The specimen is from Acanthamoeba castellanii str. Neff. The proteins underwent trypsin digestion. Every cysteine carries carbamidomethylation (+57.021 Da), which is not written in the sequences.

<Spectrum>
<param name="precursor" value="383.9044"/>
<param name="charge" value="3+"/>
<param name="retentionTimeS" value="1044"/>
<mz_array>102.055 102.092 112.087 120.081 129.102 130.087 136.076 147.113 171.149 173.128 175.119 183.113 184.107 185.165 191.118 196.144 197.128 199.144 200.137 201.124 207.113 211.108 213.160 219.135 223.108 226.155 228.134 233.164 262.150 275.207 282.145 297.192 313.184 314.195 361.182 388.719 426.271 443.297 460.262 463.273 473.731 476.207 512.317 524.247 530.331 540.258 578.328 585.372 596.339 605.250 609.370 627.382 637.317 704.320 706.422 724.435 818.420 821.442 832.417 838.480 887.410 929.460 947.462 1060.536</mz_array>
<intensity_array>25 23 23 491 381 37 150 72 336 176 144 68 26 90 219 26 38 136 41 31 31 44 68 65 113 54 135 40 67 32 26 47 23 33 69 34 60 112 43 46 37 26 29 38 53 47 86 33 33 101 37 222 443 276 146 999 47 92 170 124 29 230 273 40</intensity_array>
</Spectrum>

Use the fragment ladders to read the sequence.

For precursor m/z 383.9044 and charge 3+: neutral mass 1148.691 Da.

For the y series, read from the C-terminus and start from water plus a proton (19.018):
y1 147.113: +128.095 = K
y2 275.207: +128.094 = K
y4 443.297: +168.090 = a gap that may be A + P (this step gives no order)
y5 530.331: +87.034 = S
y6 627.382: +97.051 = P
y7 724.435: +97.053 = P
y8 838.480: +114.045 = N
Final y -> MH+: 311.22 = a gap of unknown composition

Starting from a proton (1.007), the b series reads from the N-terminus:
b2 199.144: +198.137 = a gap consistent with V + V
b4 426.271: +227.127 = a gap that may be A + R, or L/I + N, or Q + V (this step gives no order)

Between the cleavages of b 199.144 and y 838.480, by the precursor mass: 113.08 = L/I

These steps get as far as [198.137]LNPPS[168.090]KK, leaving the gaps open. Mass does not tell L from I, so L stands for either.

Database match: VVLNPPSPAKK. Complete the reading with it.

VV weighs 198.137, for the gap of 198.137.
PA weighs 168.090, for the gap of 168.090.
Whole peptide: calculated 1148.692 Da, measured 1148.691.

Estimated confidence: secure
Fragment annotation:
129.10 y1-H2O
130.09 y1-NH3
147.11 y1
171.15 a2
199.14 b2
275.21 y2
282.15 internal PPS
297.19 internal PAK
314.20 y6²⁺
426.27 b4
443.30 y4
512.32 y5-H2O
530.33 y5
578.33 internal PPSPAK
609.37 y6-H2O
627.38 y6
706.42 y7-H2O
724.44 y7
838.48 y8